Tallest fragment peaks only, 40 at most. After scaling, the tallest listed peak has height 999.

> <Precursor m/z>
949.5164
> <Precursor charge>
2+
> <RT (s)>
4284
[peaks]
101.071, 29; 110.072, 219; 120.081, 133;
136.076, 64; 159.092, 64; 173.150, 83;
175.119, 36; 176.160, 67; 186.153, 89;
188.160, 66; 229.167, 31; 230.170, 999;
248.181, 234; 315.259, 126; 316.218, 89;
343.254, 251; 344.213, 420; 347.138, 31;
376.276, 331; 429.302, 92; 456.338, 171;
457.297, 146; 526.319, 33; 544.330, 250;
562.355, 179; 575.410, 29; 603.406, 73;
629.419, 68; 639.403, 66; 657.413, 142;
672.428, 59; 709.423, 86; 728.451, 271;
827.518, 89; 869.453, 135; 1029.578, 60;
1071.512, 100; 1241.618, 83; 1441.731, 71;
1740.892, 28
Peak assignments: y1 at 376.276 | y2 at 562.355 | y3 at 709.423 | y4 at 869.453 | y6 at 1071.512 | y8 at 1241.618 | y10 at 1441.731 | b1 at 344.213 | b2 at 457.297 | b3 at 544.330 | b4 at 657.413 | b5 at 728.451 | b6 at 827.518 | b8 at 1029.578 | b3-H2O at 526.319 | b4-H2O at 639.403 | a1 at 316.218 | a2 at 429.302 | a4 at 629.419 | imm(F) at 120.081 | imm(W) at 159.092 | tag ion at 230.170
Suggested sequence: [TMT6plex]-NLSLAVSDC[Carbamidomethyl]FWK[TMT6plex] 0.99
Chemical formula: C81[13C]8H138N18[15N]2O23S
Calculated mass: 1897.0174 Da
Taxon: Mus musculus
Order taken from the database: S7-D8

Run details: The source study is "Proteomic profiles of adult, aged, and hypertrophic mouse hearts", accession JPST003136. Taxonomy: Mus musculus. Sample details: strain: C57BL/6J; material: heart left ventricle. Protease: trypsin. Instrument used: Q Exactive. Fragmentation used: HCD.